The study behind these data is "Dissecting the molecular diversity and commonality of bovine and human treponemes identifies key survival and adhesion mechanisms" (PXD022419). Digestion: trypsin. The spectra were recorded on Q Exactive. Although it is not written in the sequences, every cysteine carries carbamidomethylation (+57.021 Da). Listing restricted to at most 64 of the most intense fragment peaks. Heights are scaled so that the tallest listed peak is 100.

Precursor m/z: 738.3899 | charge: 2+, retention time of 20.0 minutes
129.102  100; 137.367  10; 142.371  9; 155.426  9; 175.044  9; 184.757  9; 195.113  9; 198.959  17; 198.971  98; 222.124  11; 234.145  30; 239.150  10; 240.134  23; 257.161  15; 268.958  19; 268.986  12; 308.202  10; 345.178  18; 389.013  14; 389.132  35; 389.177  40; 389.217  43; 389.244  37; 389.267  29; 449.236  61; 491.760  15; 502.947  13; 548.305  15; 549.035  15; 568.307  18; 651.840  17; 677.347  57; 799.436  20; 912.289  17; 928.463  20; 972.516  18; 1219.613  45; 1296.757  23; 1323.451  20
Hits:
1. KQTQEAIEVSQSK 90%
Modifications: none
Formula: C61H106N18O24
Precursor error: +1.7 ppm
Intensity explained: 40%
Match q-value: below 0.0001
Measured neutral mass: 1474.765 Da
Identified fragments:
- 129.102: y_1-H2O
- 234.145: y_2
- 239.150: b_2-H2O
- 240.134: b_2-NH3
- 257.161: b_2
- 345.178: y_3-NH3
- 449.236: y_4
- 548.305: y_5
- 677.347: y_6
- 799.436: b_7
- 1219.613: y_11